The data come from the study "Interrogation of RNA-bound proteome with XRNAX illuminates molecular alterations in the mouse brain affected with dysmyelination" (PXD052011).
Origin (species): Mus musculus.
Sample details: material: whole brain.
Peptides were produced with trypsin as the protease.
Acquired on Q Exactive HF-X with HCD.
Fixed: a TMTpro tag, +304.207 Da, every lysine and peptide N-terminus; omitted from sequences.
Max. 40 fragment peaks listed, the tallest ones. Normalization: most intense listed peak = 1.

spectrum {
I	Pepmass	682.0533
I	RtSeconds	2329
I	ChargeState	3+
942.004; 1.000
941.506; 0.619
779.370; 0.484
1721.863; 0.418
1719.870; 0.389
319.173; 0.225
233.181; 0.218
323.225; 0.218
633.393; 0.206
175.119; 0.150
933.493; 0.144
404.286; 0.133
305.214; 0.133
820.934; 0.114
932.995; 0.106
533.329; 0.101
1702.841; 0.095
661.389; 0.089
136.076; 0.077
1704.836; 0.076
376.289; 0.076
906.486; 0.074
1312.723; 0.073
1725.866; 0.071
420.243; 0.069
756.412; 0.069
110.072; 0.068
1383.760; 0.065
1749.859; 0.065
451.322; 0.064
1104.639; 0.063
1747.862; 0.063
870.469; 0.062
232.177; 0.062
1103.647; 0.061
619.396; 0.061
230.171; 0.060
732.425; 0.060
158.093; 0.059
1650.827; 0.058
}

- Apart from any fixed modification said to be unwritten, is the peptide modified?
  Nope.

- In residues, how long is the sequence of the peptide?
  The peptide has 13 residues.

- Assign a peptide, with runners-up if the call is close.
  VEQATKPSFESGR (prob. 0.99)

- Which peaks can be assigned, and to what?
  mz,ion
175.12,y1
319.17,y3
779.37,y7
1312.72,y9
1383.76,y10
756.41,y11^2
820.93,y12^2
404.29,b1
533.33,b2
661.39,b3
732.43,b4
633.39,b6^2
158.09,y1-NH3
376.29,a1
305.21,whole tag

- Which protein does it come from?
  RNA-binding motif protein, X chromosome (Rbmx, Q9WV02), residues 81 to 93 (other genes whose proteins hold it: 2).

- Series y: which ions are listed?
  y1, y3, y7, y9, y10, y11 and y12.

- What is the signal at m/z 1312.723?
  The peak at m/z 1312.723 is the ion y9, which here means the last 9 residues (TKPSFESGR), charge 1+.